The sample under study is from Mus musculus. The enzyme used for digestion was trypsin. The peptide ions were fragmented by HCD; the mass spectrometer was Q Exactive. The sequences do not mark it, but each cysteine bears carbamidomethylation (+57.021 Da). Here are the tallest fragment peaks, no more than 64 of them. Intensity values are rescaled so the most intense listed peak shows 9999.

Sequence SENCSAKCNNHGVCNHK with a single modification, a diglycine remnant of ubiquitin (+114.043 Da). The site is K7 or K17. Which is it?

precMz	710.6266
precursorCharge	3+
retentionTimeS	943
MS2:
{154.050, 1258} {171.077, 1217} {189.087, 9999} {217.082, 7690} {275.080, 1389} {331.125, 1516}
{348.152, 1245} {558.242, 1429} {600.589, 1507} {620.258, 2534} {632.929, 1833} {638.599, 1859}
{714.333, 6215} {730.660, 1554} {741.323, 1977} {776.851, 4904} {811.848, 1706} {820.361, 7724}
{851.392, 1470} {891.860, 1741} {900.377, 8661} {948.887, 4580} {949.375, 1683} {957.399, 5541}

Ion evidence (y10^2+ at 620.258, y6 at 714.333 and y7 at 851.392) fits K7, not K17. K7 is the modified position, so the peptide reads SENCSAK(+114.04)CNNHGVCNHK.

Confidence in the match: high, 99%
Fragment matches: 189.087 [a2], 217.082 [b2], 275.080 [NC internal], 331.125 [b3], 558.242 [y4], 600.589 [y14^3+], 620.258 [y10^2+], 638.599 [y15^3+], 714.333 [y6], 741.323 [y11^2+], 776.851 [y12^2+], 811.848 [y13-NH3^2+], 820.361 [y13^2+], 851.392 [y7], 891.860 [y14-NH3^2+], 900.377 [y14^2+], 948.887 [y15-NH3^2+], 957.399 [y15^2+]